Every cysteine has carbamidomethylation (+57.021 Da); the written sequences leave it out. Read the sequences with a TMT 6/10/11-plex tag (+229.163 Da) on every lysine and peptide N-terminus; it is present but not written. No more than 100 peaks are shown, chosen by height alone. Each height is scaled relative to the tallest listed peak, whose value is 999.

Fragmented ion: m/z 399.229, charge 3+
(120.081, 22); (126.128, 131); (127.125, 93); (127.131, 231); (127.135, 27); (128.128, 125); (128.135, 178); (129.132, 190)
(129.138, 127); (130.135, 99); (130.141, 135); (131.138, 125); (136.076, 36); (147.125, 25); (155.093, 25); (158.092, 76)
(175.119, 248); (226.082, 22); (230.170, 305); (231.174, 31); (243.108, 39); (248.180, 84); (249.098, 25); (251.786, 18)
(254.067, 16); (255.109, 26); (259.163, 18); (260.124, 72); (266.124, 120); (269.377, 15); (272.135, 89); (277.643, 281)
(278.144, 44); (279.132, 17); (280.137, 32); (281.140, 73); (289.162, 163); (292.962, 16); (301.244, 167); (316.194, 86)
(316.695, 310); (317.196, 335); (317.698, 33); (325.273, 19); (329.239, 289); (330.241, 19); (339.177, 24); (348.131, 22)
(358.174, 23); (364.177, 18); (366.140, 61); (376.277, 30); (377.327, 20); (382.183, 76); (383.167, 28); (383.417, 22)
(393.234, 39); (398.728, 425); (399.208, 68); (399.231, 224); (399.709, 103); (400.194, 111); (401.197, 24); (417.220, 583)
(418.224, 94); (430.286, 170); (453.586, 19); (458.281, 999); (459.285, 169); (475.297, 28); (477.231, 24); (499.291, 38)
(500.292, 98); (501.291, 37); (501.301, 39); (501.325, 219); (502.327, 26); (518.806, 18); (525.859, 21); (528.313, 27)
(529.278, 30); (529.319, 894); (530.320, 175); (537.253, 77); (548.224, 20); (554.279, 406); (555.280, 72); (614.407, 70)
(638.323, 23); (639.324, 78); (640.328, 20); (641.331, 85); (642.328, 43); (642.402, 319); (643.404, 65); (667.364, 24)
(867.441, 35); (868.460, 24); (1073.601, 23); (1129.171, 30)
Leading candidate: VEALHQNR (0.99)
Modifications: only the fixed ones; Calculated monoisotopic mass: 1194.6672 Da; Bond coverage: 7 of 7; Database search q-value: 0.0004; Protein match: Zinc finger protein 346 (ZNF346, Q9UL40); Organism: Homo sapiens; Order taken from the database: none
Fragment assignments:
reporter ion	126.13
reporter ion	127.13
reporter ion	127.13
reporter ion	127.14
reporter ion	128.13
reporter ion	128.14
reporter ion	129.13
reporter ion	129.14
reporter ion	130.14
reporter ion	130.14
reporter ion	131.14
y1-NH3+	158.09
y1+	175.12
intact tag	230.17
intact tag M+1	231.17
int. QN	243.11
int. HQ	266.12
y2-NH3+	272.14
y4++	277.64
y4++ M+1	278.14
y2+	289.16
a1+	301.24
b1+	329.24
b1+ M+1	330.24
y3-H2O+	399.21
prec+++	399.23
y3+	417.22
y3+ M+1	418.22
a2+	430.29
b2+	458.28
b2+ M+1	459.29
a3+	501.33
a3+ M+1	502.33
b3+	529.32
b3+ M+1	530.32
y4-NH3+	537.25
y4+	554.28
y4+ M+1	555.28
a4+	614.41
b4+	642.40
b4+ M+1	643.40
y5+	667.36
y7+	867.44

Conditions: The analysed material came from Homo sapiens. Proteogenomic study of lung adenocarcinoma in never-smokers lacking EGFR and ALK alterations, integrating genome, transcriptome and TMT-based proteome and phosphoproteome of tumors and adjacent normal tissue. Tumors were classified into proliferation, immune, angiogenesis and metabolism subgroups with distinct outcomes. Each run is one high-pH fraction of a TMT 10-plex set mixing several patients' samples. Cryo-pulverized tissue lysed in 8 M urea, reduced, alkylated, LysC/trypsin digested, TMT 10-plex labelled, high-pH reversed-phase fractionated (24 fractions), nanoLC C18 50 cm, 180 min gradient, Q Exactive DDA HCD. Recorded for this sample: material: lung tissue; clinical group: never-smoker lung adenocarcinoma without EGFR or ALK alteration; extract: tryptic peptides, high-pH reversed-phase fraction, global proteome; fraction: 14. The digestion used trypsin. Run on Q Exactive, fragmented with HCD.